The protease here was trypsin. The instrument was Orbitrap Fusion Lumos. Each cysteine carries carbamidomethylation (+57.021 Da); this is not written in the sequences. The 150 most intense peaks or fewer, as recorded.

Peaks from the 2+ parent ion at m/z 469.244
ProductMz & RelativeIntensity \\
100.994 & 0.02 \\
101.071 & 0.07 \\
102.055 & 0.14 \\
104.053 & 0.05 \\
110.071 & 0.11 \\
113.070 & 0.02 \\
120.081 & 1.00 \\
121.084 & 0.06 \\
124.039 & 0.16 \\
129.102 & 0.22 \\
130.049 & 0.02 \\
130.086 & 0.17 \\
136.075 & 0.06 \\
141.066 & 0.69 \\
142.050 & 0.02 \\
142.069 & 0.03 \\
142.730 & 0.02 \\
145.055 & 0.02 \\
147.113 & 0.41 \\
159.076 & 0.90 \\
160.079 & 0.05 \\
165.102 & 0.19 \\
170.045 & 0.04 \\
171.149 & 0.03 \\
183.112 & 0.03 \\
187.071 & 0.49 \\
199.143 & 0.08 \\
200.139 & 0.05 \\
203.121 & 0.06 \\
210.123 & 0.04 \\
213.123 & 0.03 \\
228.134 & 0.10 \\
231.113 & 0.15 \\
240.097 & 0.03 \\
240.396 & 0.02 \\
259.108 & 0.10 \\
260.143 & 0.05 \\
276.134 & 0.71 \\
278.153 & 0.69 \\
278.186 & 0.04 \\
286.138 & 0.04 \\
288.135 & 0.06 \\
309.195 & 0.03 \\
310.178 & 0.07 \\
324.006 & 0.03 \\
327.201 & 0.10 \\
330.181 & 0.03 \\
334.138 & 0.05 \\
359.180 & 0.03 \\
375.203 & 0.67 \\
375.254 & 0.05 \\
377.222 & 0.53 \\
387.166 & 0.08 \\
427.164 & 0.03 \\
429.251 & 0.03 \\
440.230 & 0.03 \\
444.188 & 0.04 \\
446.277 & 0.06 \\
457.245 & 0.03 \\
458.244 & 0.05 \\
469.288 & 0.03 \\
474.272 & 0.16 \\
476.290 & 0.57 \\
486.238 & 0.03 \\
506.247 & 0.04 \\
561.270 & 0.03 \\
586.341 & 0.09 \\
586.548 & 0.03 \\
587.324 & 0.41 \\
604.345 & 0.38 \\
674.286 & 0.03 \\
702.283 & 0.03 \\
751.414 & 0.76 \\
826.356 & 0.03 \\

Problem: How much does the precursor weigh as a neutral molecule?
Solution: A neutral mass of 936.473 Da follows from (m/z − 1.00728) × 2.

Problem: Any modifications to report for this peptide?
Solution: No, none.

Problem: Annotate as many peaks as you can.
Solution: [(101.071, "Imm-Q"), (102.055, "Imm-E"), (104.053, "Imm-M"), (120.081, "Imm-F"), (121.084, "Imm-F+i"), (129.102, "y1-H2O"), (130.086, "y1-NH3"), (147.113, "y1"), (159.076, "a2"), (160.079, "a2+i"), (171.149, "internal-VV-CO"), (187.071, "b2"), (199.143, "internal-VV"), (200.139, "internal-QV-CO"), (228.134, "internal-QV"), (260.143, "y2-H2O"), (276.134, "internal-FQ"), (278.153, "y2"), (327.201, "internal-QVV"), (334.138, "b3"), (375.203, "internal-FQV"), (377.222, "y3"), (444.188, "b4-H2O"), (458.244, "internal-QVVM"), (474.272, "internal-FQVV"), (476.290, "y4"), (561.270, "b5"), (587.324, "y5-NH3"), (604.345, "y5"), (751.414, "y6")]

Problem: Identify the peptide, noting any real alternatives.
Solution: GEFQVVMK
Certainty: 0.99

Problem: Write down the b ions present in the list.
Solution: b2, b3 and b5.

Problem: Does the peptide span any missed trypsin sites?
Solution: No missed cleavages.